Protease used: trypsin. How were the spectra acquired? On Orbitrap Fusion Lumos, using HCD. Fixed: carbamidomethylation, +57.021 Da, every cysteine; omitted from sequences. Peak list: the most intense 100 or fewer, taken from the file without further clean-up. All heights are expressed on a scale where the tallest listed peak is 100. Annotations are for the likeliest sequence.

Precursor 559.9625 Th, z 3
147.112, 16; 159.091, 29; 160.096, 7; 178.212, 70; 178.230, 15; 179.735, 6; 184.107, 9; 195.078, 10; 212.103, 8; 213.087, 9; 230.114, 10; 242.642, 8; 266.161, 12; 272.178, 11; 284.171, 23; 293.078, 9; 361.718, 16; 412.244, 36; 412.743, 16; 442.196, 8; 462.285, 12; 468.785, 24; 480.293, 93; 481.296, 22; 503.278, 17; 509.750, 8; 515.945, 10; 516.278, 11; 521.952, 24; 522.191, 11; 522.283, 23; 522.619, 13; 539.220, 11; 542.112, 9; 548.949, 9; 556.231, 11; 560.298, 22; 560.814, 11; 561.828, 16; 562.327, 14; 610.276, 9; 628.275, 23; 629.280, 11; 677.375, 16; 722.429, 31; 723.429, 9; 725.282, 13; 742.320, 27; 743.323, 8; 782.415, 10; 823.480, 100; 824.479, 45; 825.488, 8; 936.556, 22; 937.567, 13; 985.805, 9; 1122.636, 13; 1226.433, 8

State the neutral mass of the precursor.
Multiplying (m/z − 1.00728) by 3 gives a neutral mass of 1676.866 Da.

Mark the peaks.
y1: 147.11
y2: 284.17
y4: 480.29
y5: 722.43
y5 2+: 361.72
y6: 823.48
y6 2+: 412.24
y7: 936.56
y7 2+: 468.79
y8: 1122.64
y8 2+: 561.83
y12 2+: 782.42
b2: 212.10
b5: 556.23
b6: 742.32
y2-H2O: 266.16
y4-H2O: 462.29
b2-NH3: 195.08
b6-NH3: 725.28
a2: 184.11
internal PD: 213.09
internal TQ: 230.11
internal PDTQ: 442.20
internal PDTQW: 628.28
imm W: 159.09
imm W isotope: 160.10
y6 2+ isotope: 412.74
y4 isotope: 481.30
y8 2+ isotope: 562.33
internal PDTQW isotope: 629.28
y5 isotope: 723.43
b6 isotope: 743.32
y6 isotope: 824.48
y6 2nd isotope: 825.49
y7 isotope: 937.57

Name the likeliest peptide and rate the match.
NPDTQWITK[GG]PVHK, probability 0.99

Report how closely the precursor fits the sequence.
Expected m/z 559.9618; deviation +1.3 ppm.

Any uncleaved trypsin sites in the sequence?
Missed cleavages: none.

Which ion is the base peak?
Identity of m/z 823.480: y6 - the last 6 residues (TKPVHK), charge 1+.

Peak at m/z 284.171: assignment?
The peak at m/z 284.171 comes from y2, that is, the last 2 residues (HK), charge 1+.